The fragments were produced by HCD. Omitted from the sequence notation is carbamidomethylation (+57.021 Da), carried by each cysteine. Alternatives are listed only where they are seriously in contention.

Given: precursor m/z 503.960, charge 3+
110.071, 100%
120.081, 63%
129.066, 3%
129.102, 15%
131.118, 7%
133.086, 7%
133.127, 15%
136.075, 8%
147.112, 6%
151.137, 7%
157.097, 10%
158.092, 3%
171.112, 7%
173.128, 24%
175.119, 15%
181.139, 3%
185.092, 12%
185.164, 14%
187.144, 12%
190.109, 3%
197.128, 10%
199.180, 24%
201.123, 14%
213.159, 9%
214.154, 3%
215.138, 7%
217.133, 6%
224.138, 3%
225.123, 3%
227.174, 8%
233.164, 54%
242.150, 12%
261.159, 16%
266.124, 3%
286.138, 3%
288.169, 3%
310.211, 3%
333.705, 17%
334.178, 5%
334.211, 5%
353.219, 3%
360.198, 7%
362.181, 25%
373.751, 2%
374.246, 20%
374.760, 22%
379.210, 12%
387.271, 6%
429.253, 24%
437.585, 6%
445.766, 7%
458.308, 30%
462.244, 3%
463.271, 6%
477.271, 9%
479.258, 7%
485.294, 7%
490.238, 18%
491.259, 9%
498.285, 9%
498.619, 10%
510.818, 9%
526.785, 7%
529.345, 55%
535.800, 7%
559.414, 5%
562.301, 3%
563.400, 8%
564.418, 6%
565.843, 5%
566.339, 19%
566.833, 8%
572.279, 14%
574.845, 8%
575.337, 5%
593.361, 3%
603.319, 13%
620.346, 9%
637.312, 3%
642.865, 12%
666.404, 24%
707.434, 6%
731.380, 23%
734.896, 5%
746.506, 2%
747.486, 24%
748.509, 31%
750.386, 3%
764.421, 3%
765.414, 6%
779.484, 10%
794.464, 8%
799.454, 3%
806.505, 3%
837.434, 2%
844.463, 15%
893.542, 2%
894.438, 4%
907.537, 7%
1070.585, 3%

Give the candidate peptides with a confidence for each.
(-17.03)-QLHQLQLHAAVLR, 99%

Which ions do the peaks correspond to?
  175.12 y1
  387.27 y3
  458.31 y4
  529.35 y5
  666.40 y6
  333.71 y6^2
  779.48 y7
  907.54 y8
  510.82 y9^2
  574.85 y10^2
  429.25 y11^3
  225.12 b2
  362.18 b3
  490.24 b4
  603.32 b5
  731.38 b6
  844.46 b7
  491.26 b8^2
  526.79 b9^2
  562.30 b10^2
  158.09 y1-17
  445.77 y8-17^2
  566.34 y10-17^2
  197.13 a2
  462.24 a4
  498.29 p-17^3
  242.15 int(AAV)
  379.21 int(LHQ)
  110.07 immonium H
  498.62 p-17^3 isotope